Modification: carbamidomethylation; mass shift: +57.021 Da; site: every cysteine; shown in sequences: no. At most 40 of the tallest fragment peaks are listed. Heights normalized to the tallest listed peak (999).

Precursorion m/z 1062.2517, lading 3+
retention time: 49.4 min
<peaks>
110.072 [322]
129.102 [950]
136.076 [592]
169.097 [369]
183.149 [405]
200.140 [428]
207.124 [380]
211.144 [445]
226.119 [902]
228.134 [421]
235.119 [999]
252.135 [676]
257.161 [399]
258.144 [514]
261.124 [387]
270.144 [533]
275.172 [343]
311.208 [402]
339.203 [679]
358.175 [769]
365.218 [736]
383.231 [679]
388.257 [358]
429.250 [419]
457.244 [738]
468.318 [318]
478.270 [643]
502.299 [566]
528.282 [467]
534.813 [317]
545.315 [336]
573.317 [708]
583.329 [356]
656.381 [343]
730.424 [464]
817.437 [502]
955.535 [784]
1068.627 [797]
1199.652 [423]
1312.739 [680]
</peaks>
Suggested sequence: IPATLPHPGALPFPPYVAKASSDELLNLQK
ID confidence: 90%
Other contenders: none close
Modifications: none; Chemical formula: C149H234N36O41; Precursor mass error: +0.0 ppm; Matched intensity: 91%; Cleavages seen: 11 of 29; Neutral mass: 3183.733 Da; Order not fixed by the main ion series: I1-P2, A3-T4, L5-H7, P8-A10, P14-D23, E24-L26, Q29-K30
Marked peaks: [(110.072, "immonium H"), (129.102, "y(1)-H2O"), (136.076, "immonium Y"), (169.097, "int. PA"), (183.149, "a(2)"), (200.140, "int. AK"), (207.124, "int. PH-CO"), (211.144, "b(2)"), (226.119, "int. PGA"), (228.134, "int. LN"), (235.119, "int. PH"), (252.135, "int. PAT-H2O"), (257.161, "y(2)-H2O"), (258.144, "y(2)-NH3"), (261.124, "int. PY"), (270.144, "int. PAT"), (275.172, "y(2)"), (339.203, "int. PGAL"), (358.175, "int. PPY"), (365.218, "b(4)-H2O"), (383.231, "b(4)"), (388.257, "y(3)"), (429.250, "y(7)++"), (457.244, "int. PPYV"), (478.270, "b(10)++"), (502.299, "y(4)"), (528.282, "int. PPYVA"), (534.813, "b(11)++"), (573.317, "int. PHPGAL"), (583.329, "b(12)++"), (656.381, "int. PPYVAK"), (730.424, "b(7)"), (955.535, "b(10)"), (1068.627, "b(11)"), (1312.739, "b(13)")]

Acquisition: MS/MS fragmentation: HCD. These are synthetic peptides, not a digest.